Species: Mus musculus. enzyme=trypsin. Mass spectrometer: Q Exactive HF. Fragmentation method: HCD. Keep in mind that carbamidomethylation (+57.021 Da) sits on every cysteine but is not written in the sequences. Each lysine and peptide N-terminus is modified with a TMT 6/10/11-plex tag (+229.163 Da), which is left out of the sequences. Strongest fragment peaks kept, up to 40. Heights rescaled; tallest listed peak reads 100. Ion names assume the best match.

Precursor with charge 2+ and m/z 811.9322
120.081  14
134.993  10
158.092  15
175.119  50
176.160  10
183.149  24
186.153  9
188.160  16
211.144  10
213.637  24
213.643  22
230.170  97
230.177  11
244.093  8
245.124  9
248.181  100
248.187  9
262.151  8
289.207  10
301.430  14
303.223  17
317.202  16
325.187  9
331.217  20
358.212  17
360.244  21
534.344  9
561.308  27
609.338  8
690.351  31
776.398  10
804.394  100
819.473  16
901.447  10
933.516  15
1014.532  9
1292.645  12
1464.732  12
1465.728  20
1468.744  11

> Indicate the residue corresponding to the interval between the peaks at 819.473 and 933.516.
The two peaks differ by 114.043; this matches asparagine (N), residue mass 114.043.

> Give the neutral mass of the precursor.
1621.850 Da, from (m/z − 1.00728) × 2.

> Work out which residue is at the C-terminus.
Arginine, R.

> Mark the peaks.
175.119  y1 +R
262.151  y2 +S
609.338  y5 +FVT
819.473  y7 +PI
933.516  y8 +N
1292.645  y11 +TEE
331.217  b1 +T
561.308  b3 +TE
690.351  b4 +E
804.394  b5 +N
901.447  b6 +P
1014.532  b7 +I
158.092  y1-NH3
245.124  y2-NH3
303.223  a1
776.398  a5
183.149  int PI-CO
211.144  int PI
244.093  int EN
325.187  int NPI
358.212  int PIF
120.081  imm. F
230.170  intact tag

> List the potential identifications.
{"TTEENPIFVTSR": "99%"}

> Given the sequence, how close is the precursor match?
The error is -1.0 ppm relative to the theoretical m/z of 811.9330.

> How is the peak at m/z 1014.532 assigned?
m/z 1014.532 represents b7, namely the first 7 residues (TTEENPI), charge 1+.

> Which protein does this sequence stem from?
Serine/threonine-protein kinase TBK1 (Tbk1, Q9WUN2), residues 373 to 384.